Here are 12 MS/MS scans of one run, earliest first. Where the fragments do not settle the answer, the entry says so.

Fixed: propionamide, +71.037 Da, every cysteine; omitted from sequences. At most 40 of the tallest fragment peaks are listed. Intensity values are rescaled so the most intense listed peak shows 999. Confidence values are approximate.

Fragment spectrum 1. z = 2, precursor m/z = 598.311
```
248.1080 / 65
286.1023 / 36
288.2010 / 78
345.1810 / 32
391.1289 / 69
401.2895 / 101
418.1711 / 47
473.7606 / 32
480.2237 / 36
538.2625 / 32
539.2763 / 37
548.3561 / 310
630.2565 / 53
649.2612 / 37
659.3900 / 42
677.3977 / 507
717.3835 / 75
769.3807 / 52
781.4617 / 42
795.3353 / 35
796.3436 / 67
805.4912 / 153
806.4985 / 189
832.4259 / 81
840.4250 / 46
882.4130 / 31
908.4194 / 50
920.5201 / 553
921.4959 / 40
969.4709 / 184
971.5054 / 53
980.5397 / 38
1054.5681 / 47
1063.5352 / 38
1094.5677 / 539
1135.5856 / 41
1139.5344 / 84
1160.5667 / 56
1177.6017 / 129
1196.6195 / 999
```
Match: TCDKEFIIR
Probability: 0.99
Alternative assignments: nothing close
Share of listed intensity explained: 50%
Backbone bonds with an ion: 7 of 8
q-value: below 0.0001
Ions assigned:
```
248.1080 / 65 = a2
286.1023 / 36 = ?
288.2010 / 78 = y2
345.1810 / 32 = ?
391.1289 / 69 = b3
401.2895 / 101 = y3
418.1711 / 47 = ?
473.7606 / 32 = ?
480.2237 / 36 = ?
538.2625 / 32 = ?
539.2763 / 37 = y8-NH3(2+)
548.3561 / 310 = y4
630.2565 / 53 = b5-H2O
649.2612 / 37 = ?
659.3900 / 42 = y5-H2O
677.3977 / 507 = y5
717.3835 / 75 = ?
769.3807 / 52 = ?
781.4617 / 42 = ?
795.3353 / 35 = b6
796.3436 / 67 = ?
805.4912 / 153 = y6
806.4985 / 189 = ?
832.4259 / 81 = ?
840.4250 / 46 = ?
882.4130 / 31 = ?
908.4194 / 50 = b7
920.5201 / 553 = y7
921.4959 / 40 = ?
969.4709 / 184 = ?
971.5054 / 53 = ?
980.5397 / 38 = ?
1054.5681 / 47 = ?
1063.5352 / 38 = ?
1094.5677 / 539 = y8
1135.5856 / 41 = ?
1139.5344 / 84 = ?
1160.5667 / 56 = ?
1177.6017 / 129 = ?
1196.6195 / 999 = ?
```

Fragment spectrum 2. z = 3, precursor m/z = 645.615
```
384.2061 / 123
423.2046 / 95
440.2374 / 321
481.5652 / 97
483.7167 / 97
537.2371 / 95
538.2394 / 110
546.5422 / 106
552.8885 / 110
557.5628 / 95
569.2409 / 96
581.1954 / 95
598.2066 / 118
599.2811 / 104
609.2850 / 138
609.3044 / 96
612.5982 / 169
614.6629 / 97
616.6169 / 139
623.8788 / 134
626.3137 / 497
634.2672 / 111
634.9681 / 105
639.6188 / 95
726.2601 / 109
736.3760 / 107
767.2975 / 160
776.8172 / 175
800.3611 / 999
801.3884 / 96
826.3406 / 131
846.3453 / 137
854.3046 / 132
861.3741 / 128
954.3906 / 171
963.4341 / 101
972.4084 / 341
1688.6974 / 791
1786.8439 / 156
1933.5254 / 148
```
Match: VFHTEDDQYCWQHR
Probability: 0.90
Alternative assignments: nothing close
Share of listed intensity explained: 56%
Backbone bonds with an ion: 6 of 13
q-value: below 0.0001
Ions assigned:
```
384.2061 / 123 = b3
423.2046 / 95 = y3-NH3
440.2374 / 321 = y3
481.5652 / 97 = ?
483.7167 / 97 = ?
537.2371 / 95 = ?
538.2394 / 110 = ?
546.5422 / 106 = ?
552.8885 / 110 = ?
557.5628 / 95 = ?
569.2409 / 96 = ?
581.1954 / 95 = ?
598.2066 / 118 = ?
599.2811 / 104 = ?
609.2850 / 138 = y4-NH3
609.3044 / 96 = ?
612.5982 / 169 = ?
614.6629 / 97 = ?
616.6169 / 139 = ?
623.8788 / 134 = ?
626.3137 / 497 = y4
634.2672 / 111 = ?
634.9681 / 105 = ?
639.6188 / 95 = precursor-H2O(3+)
726.2601 / 109 = ?
736.3760 / 107 = ?
767.2975 / 160 = y11-H2O(2+)
776.8172 / 175 = ?
800.3611 / 999 = y5
801.3884 / 96 = ?
826.3406 / 131 = b7-H2O
846.3453 / 137 = ?
854.3046 / 132 = ?
861.3741 / 128 = ?
954.3906 / 171 = b8-H2O
963.4341 / 101 = y6
972.4084 / 341 = b8
1688.6974 / 791 = y12
1786.8439 / 156 = ?
1933.5254 / 148 = ?
```

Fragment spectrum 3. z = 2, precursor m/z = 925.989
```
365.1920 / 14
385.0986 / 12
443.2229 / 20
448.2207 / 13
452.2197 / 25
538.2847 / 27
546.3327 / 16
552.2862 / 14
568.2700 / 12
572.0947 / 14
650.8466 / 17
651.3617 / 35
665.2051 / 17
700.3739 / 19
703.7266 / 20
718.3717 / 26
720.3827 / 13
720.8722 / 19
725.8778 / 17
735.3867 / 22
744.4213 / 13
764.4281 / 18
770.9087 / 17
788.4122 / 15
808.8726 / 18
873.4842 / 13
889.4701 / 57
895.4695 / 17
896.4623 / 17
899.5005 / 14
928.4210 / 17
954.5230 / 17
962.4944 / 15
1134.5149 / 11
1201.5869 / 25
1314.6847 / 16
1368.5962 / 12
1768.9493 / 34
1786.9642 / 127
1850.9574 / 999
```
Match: CIIHLHTPATAAVSAM[Oxidation]K
Probability: 0.90
Alternative assignments: nothing close
Share of listed intensity explained: 67%
Backbone bonds with an ion: 8 of 16
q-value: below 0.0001
Ions assigned:
```
365.1920 / 14 = y3
385.0986 / 12 = ?
443.2229 / 20 = ?
448.2207 / 13 = ?
452.2197 / 25 = y4
538.2847 / 27 = b4
546.3327 / 16 = ?
552.2862 / 14 = ?
568.2700 / 12 = ?
572.0947 / 14 = ?
650.8466 / 17 = b12(2+)
651.3617 / 35 = b5
665.2051 / 17 = ?
700.3739 / 19 = b13(2+)
703.7266 / 20 = ?
718.3717 / 26 = ?
720.3827 / 13 = ?
720.8722 / 19 = ?
725.8778 / 17 = y14(2+)
735.3867 / 22 = ?
744.4213 / 13 = ?
764.4281 / 18 = ?
770.9087 / 17 = ?
788.4122 / 15 = b6
808.8726 / 18 = ?
873.4842 / 13 = ?
889.4701 / 57 = b7
895.4695 / 17 = ?
896.4623 / 17 = ?
899.5005 / 14 = ?
928.4210 / 17 = ?
954.5230 / 17 = ?
962.4944 / 15 = y10
1134.5149 / 11 = ?
1201.5869 / 25 = ?
1314.6847 / 16 = ?
1368.5962 / 12 = ?
1768.9493 / 34 = ?
1786.9642 / 127 = ?
1850.9574 / 999 = precursor
```

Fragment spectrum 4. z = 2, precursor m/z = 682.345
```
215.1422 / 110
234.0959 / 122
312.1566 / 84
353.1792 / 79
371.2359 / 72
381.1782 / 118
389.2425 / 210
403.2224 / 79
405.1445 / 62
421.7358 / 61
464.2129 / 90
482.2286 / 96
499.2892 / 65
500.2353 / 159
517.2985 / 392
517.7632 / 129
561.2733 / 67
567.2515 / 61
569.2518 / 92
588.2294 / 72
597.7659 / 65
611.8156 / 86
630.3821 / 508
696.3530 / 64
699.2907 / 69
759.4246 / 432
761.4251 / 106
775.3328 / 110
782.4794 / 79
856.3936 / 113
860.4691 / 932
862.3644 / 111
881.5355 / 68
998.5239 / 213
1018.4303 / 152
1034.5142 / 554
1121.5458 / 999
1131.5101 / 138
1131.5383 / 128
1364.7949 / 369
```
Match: ELSCTELQELK
Probability: 0.99
Alternative assignments: nothing close
Share of listed intensity explained: 64%
Backbone bonds with an ion: 7 of 10
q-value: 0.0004
Ions assigned:
```
215.1422 / 110 = a2
234.0959 / 122 = ?
312.1566 / 84 = b3-H2O
353.1792 / 79 = ?
371.2359 / 72 = y3-H2O
381.1782 / 118 = ?
389.2425 / 210 = y3
403.2224 / 79 = ?
405.1445 / 62 = internal CTE
421.7358 / 61 = y7-H2O(2+)
464.2129 / 90 = ?
482.2286 / 96 = ?
499.2892 / 65 = y4-H2O
500.2353 / 159 = internal ELQE
517.2985 / 392 = y4
517.7632 / 129 = y8(2+)
561.2733 / 67 = y9(2+)
567.2515 / 61 = ?
569.2518 / 92 = ?
588.2294 / 72 = ?
597.7659 / 65 = ?
611.8156 / 86 = ?
630.3821 / 508 = y5
696.3530 / 64 = ?
699.2907 / 69 = ?
759.4246 / 432 = y6
761.4251 / 106 = ?
775.3328 / 110 = ?
782.4794 / 79 = ?
856.3936 / 113 = ?
860.4691 / 932 = y7
862.3644 / 111 = ?
881.5355 / 68 = ?
998.5239 / 213 = ?
1018.4303 / 152 = ?
1034.5142 / 554 = y8
1121.5458 / 999 = y9
1131.5101 / 138 = ?
1131.5383 / 128 = ?
1364.7949 / 369 = ?
```

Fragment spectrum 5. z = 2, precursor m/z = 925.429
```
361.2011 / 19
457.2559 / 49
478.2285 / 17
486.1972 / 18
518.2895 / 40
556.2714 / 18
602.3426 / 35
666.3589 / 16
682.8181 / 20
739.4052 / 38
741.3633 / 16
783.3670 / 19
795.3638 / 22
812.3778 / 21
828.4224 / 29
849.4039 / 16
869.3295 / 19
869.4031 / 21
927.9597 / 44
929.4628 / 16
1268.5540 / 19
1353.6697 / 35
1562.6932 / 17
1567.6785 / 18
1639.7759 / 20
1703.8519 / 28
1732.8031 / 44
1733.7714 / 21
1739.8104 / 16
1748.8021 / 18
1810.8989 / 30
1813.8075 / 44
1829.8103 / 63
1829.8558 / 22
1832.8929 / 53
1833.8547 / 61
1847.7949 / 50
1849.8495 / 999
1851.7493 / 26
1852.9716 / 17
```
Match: [Gln->pyro-Glu]-QEQGAENEELHQLWR
Probability: 0.90
Alternative assignments: nothing close
Share of listed intensity explained: 58%
Backbone bonds with an ion: 6 of 14
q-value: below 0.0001
Ions assigned:
```
361.2011 / 19 = y2
457.2559 / 49 = y3-NH3
478.2285 / 17 = ?
486.1972 / 18 = ?
518.2895 / 40 = ?
556.2714 / 18 = ?
602.3426 / 35 = y4
666.3589 / 16 = ?
682.8181 / 20 = ?
739.4052 / 38 = y5
741.3633 / 16 = y12(2+)
783.3670 / 19 = ?
795.3638 / 22 = ?
812.3778 / 21 = ?
828.4224 / 29 = ?
849.4039 / 16 = ?
869.3295 / 19 = b8
869.4031 / 21 = ?
927.9597 / 44 = ?
929.4628 / 16 = ?
1268.5540 / 19 = ?
1353.6697 / 35 = y10
1562.6932 / 17 = ?
1567.6785 / 18 = ?
1639.7759 / 20 = ?
1703.8519 / 28 = ?
1732.8031 / 44 = ?
1733.7714 / 21 = ?
1739.8104 / 16 = ?
1748.8021 / 18 = ?
1810.8989 / 30 = ?
1813.8075 / 44 = ?
1829.8103 / 63 = ?
1829.8558 / 22 = ?
1832.8929 / 53 = ?
1833.8547 / 61 = ?
1847.7949 / 50 = ?
1849.8495 / 999 = precursor
1851.7493 / 26 = ?
1852.9716 / 17 = ?
```

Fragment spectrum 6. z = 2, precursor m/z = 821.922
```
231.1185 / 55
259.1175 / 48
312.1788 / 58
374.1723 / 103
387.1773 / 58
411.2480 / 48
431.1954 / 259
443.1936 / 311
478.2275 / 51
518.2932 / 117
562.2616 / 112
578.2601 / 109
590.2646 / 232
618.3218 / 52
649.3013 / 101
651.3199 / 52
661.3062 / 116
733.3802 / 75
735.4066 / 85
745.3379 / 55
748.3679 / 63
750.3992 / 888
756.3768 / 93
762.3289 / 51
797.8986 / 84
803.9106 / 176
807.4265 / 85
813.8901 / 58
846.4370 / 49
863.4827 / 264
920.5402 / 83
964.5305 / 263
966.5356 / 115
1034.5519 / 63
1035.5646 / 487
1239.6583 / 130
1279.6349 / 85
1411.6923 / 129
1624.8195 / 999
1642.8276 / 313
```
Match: SYLNMDAIM[Oxidation]EAIKK
Probability: 0.90
Alternative assignments: nothing close
Share of listed intensity explained: 9%
Backbone bonds with an ion: 4 of 13
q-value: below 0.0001
Ions assigned:
```
231.1185 / 55 = ?
259.1175 / 48 = ?
312.1788 / 58 = ?
374.1723 / 103 = ?
387.1773 / 58 = ?
411.2480 / 48 = ?
431.1954 / 259 = ?
443.1936 / 311 = ?
478.2275 / 51 = b4
518.2932 / 117 = ?
562.2616 / 112 = ?
578.2601 / 109 = ?
590.2646 / 232 = ?
618.3218 / 52 = ?
649.3013 / 101 = ?
651.3199 / 52 = ?
661.3062 / 116 = ?
733.3802 / 75 = ?
735.4066 / 85 = y6
745.3379 / 55 = ?
748.3679 / 63 = ?
750.3992 / 888 = ?
756.3768 / 93 = ?
762.3289 / 51 = ?
797.8986 / 84 = ?
803.9106 / 176 = ?
807.4265 / 85 = ?
813.8901 / 58 = ?
846.4370 / 49 = ?
863.4827 / 264 = ?
920.5402 / 83 = ?
964.5305 / 263 = ?
966.5356 / 115 = ?
1034.5519 / 63 = y9
1035.5646 / 487 = ?
1239.6583 / 130 = ?
1279.6349 / 85 = y11
1411.6923 / 129 = ?
1624.8195 / 999 = ?
1642.8276 / 313 = precursor
```

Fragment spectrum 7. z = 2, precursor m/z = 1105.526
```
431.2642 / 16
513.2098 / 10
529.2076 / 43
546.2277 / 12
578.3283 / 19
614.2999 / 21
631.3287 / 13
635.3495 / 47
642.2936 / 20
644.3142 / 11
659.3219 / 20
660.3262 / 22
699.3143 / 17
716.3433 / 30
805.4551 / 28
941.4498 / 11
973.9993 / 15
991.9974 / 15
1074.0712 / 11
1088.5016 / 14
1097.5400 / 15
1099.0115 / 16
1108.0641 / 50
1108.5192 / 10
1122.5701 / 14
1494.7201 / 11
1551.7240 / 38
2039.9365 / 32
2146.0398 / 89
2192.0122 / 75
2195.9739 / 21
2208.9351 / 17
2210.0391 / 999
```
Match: GIGM[Oxidation]GNIGPAGM[Oxidation]GMEGIGFGINK
Probability: 0.85
Alternative assignments: other (confidence 0.15)
Share of listed intensity explained: 77%
Backbone bonds with an ion: 10 of 22
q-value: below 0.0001
Ions assigned:
```
431.2642 / 16 = y4
513.2098 / 10 = ?
529.2076 / 43 = b6-NH3
546.2277 / 12 = b6
578.3283 / 19 = y5
614.2999 / 21 = ?
631.3287 / 13 = ?
635.3495 / 47 = y6
642.2936 / 20 = b7-NH3
644.3142 / 11 = ?
659.3219 / 20 = b7
660.3262 / 22 = ?
699.3143 / 17 = b8-NH3
716.3433 / 30 = b8
805.4551 / 28 = y8
941.4498 / 11 = b11
973.9993 / 15 = ?
991.9974 / 15 = ?
1074.0712 / 11 = ?
1088.5016 / 14 = b12
1097.5400 / 15 = ?
1099.0115 / 16 = ?
1108.0641 / 50 = ?
1108.5192 / 10 = ?
1122.5701 / 14 = y11
1494.7201 / 11 = y15
1551.7240 / 38 = y16
2039.9365 / 32 = y21
2146.0398 / 89 = ?
2192.0122 / 75 = ?
2195.9739 / 21 = ?
2208.9351 / 17 = ?
2210.0391 / 999 = precursor
```

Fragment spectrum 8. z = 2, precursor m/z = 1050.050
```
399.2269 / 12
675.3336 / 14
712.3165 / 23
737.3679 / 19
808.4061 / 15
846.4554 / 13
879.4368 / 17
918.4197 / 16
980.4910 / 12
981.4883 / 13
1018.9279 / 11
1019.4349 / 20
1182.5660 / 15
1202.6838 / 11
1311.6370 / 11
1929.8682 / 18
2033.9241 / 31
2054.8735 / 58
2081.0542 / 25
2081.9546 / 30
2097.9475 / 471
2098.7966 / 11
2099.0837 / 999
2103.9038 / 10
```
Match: [Gln->pyro-Glu]-QETEQLVSNLKEENTLLK
Probability: 0.60
Alternative assignments: other (confidence 0.40)
Ions assigned:
```
399.2269 / 12 = ?
675.3336 / 14 = ?
712.3165 / 23 = b6
737.3679 / 19 = ?
808.4061 / 15 = ?
846.4554 / 13 = y7
879.4368 / 17 = ?
918.4197 / 16 = ?
980.4910 / 12 = ?
981.4883 / 13 = ?
1018.9279 / 11 = ?
1019.4349 / 20 = ?
1182.5660 / 15 = ?
1202.6838 / 11 = ?
1311.6370 / 11 = ?
1929.8682 / 18 = ?
2033.9241 / 31 = ?
2054.8735 / 58 = ?
2081.0542 / 25 = ?
2081.9546 / 30 = ?
2097.9475 / 471 = ?
2098.7966 / 11 = ?
2099.0837 / 999 = precursor
2103.9038 / 10 = ?
```

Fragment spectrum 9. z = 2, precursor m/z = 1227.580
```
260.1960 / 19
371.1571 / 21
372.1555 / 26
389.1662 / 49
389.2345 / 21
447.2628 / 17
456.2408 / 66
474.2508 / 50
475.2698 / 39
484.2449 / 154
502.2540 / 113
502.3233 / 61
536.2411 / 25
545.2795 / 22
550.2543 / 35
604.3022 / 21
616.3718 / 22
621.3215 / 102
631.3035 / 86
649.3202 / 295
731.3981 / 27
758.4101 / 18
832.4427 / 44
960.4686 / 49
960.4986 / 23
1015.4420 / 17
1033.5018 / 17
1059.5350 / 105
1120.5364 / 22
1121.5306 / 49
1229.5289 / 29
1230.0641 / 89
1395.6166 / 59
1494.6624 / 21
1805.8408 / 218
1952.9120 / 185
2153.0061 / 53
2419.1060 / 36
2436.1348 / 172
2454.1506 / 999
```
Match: DVSSLFPDVVNCM[Oxidation]QTDNLELK
Probability: 0.99
Alternative assignments: nothing close
Share of listed intensity explained: 80%
Backbone bonds with an ion: 14 of 20
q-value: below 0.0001
Ions assigned:
```
260.1960 / 19 = y2
371.1571 / 21 = b4-H2O
372.1555 / 26 = ?
389.1662 / 49 = b4
389.2345 / 21 = y3
447.2628 / 17 = ?
456.2408 / 66 = ?
474.2508 / 50 = ?
475.2698 / 39 = ?
484.2449 / 154 = b5-H2O
502.2540 / 113 = b5
502.3233 / 61 = y4
536.2411 / 25 = ?
545.2795 / 22 = ?
550.2543 / 35 = ?
604.3022 / 21 = ?
616.3718 / 22 = y5
621.3215 / 102 = a6
631.3035 / 86 = b6-H2O
649.3202 / 295 = b6
731.3981 / 27 = y6
758.4101 / 18 = ?
832.4427 / 44 = y7
960.4686 / 49 = b9
960.4986 / 23 = y8
1015.4420 / 17 = ?
1033.5018 / 17 = y17(2+)
1059.5350 / 105 = b10
1120.5364 / 22 = y19(2+)
1121.5306 / 49 = ?
1229.5289 / 29 = ?
1230.0641 / 89 = ?
1395.6166 / 59 = y11
1494.6624 / 21 = b13
1805.8408 / 218 = y15
1952.9120 / 185 = y16
2153.0061 / 53 = y18
2419.1060 / 36 = ?
2436.1348 / 172 = ?
2454.1506 / 999 = precursor
```

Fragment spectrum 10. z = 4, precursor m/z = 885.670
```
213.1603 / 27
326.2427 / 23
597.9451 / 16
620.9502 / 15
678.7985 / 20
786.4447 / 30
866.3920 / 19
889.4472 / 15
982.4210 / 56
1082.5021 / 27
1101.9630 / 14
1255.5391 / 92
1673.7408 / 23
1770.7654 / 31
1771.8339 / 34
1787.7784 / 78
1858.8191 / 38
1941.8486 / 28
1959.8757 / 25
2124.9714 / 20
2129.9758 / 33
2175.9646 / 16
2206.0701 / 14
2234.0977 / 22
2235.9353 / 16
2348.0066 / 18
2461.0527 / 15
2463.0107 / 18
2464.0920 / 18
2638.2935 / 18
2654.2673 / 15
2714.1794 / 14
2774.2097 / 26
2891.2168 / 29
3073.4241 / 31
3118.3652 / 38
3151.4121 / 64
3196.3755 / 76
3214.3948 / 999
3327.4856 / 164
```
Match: LVIPGGIDTSTHFHQTFM[Oxidation]NATCVDDFYHGTK
Probability: 0.60
Alternative assignments: other (confidence 0.40)
Ions assigned:
```
213.1603 / 27 = b2
326.2427 / 23 = b3
597.9451 / 16 = ?
620.9502 / 15 = ?
678.7985 / 20 = y11(2+)
786.4447 / 30 = ?
866.3920 / 19 = ?
889.4472 / 15 = ?
982.4210 / 56 = y8
1082.5021 / 27 = ?
1101.9630 / 14 = ?
1255.5391 / 92 = y10
1673.7408 / 23 = ?
1770.7654 / 31 = ?
1771.8339 / 34 = ?
1787.7784 / 78 = ?
1858.8191 / 38 = ?
1941.8486 / 28 = ?
1959.8757 / 25 = ?
2124.9714 / 20 = ?
2129.9758 / 33 = ?
2175.9646 / 16 = ?
2206.0701 / 14 = ?
2234.0977 / 22 = ?
2235.9353 / 16 = ?
2348.0066 / 18 = ?
2461.0527 / 15 = ?
2463.0107 / 18 = ?
2464.0920 / 18 = ?
2638.2935 / 18 = ?
2654.2673 / 15 = ?
2714.1794 / 14 = ?
2774.2097 / 26 = ?
2891.2168 / 29 = ?
3073.4241 / 31 = ?
3118.3652 / 38 = ?
3151.4121 / 64 = ?
3196.3755 / 76 = y28-H2O
3214.3948 / 999 = y28
3327.4856 / 164 = y29
```

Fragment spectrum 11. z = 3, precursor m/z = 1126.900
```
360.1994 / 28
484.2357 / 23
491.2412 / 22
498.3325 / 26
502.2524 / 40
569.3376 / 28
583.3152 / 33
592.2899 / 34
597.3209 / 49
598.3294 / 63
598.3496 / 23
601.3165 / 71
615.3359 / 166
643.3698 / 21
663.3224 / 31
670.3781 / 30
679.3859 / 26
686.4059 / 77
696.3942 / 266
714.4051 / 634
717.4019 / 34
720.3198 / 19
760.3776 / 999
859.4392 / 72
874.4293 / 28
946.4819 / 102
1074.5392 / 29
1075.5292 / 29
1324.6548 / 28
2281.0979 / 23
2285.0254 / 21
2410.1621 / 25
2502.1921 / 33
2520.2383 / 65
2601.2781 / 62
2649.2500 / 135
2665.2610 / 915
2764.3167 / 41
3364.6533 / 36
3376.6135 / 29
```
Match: ATLTDLVPGTEYGVGISAVMNSQQSVPATMNAR
Probability: 0.90
Alternative assignments: nothing close
Share of listed intensity explained: 85%
Backbone bonds with an ion: 13 of 32
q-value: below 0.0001
Ions assigned:
```
360.1994 / 28 = y3
484.2357 / 23 = b5-H2O
491.2412 / 22 = y4
498.3325 / 26 = ?
502.2524 / 40 = b5
569.3376 / 28 = ?
583.3152 / 33 = ?
592.2899 / 34 = y5
597.3209 / 49 = b6-H2O
598.3294 / 63 = ?
598.3496 / 23 = ?
601.3165 / 71 = ?
615.3359 / 166 = b6
643.3698 / 21 = ?
663.3224 / 31 = y6
670.3781 / 30 = ?
679.3859 / 26 = ?
686.4059 / 77 = a7
696.3942 / 266 = b7-H2O
714.4051 / 634 = b7
717.4019 / 34 = ?
720.3198 / 19 = ?
760.3776 / 999 = y7
859.4392 / 72 = y8
874.4293 / 28 = ?
946.4819 / 102 = y9
1074.5392 / 29 = y10
1075.5292 / 29 = ?
1324.6548 / 28 = ?
2281.0979 / 23 = y22
2285.0254 / 21 = ?
2410.1621 / 25 = y23
2502.1921 / 33 = b25-H2O
2520.2383 / 65 = b25
2601.2781 / 62 = b26-H2O
2649.2500 / 135 = ?
2665.2610 / 915 = y26
2764.3167 / 41 = y27
3364.6533 / 36 = ?
3376.6135 / 29 = ?
```

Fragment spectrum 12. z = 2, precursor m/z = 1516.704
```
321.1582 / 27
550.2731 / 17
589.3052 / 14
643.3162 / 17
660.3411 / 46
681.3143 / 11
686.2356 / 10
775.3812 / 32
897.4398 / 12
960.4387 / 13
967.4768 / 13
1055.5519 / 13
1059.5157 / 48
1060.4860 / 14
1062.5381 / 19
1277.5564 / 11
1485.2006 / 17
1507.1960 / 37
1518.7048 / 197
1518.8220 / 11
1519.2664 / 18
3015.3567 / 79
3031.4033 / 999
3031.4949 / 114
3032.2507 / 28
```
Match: M[Oxidation]NTLLANGEVPGLFEGDEYATLMTQCK
Probability: 0.90
Alternative assignments: nothing close
Share of listed intensity explained: 11%
Backbone bonds with an ion: 7 of 26
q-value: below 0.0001
Ions assigned:
```
321.1582 / 27 = y2
550.2731 / 17 = y4
589.3052 / 14 = b5
643.3162 / 17 = b6-NH3
660.3411 / 46 = b6
681.3143 / 11 = y5
686.2356 / 10 = ?
775.3812 / 32 = ?
897.4398 / 12 = ?
960.4387 / 13 = b9
967.4768 / 13 = ?
1055.5519 / 13 = ?
1059.5157 / 48 = b10
1060.4860 / 14 = ?
1062.5381 / 19 = ?
1277.5564 / 11 = ?
1485.2006 / 17 = ?
1507.1960 / 37 = ?
1518.7048 / 197 = ?
1518.8220 / 11 = ?
1519.2664 / 18 = ?
3015.3567 / 79 = ?
3031.4033 / 999 = ?
3031.4949 / 114 = ?
3032.2507 / 28 = ?
```

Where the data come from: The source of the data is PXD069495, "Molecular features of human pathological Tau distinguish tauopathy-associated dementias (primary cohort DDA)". Sample species: Homo sapiens. Pathological Tau was isolated from post-mortem brains of people with different tauopathies (Alzheimer disease, familial AD, chronic traumatic encephalopathy, corticobasal degeneration, Pick's disease, progressive supranuclear palsy, dementia with Lewy bodies) and healthy controls to map disease-specific post-translational modifications. This subset holds data-dependent acquisition runs of sarkosyl-insoluble Tau fractions from Alzheimer disease and chronic traumatic encephalopathy cases. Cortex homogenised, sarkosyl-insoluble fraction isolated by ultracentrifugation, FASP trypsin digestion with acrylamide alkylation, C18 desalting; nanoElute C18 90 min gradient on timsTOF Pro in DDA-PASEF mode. The protein sample was treated with trypsin for digestion. Acquired on timsTOF Pro.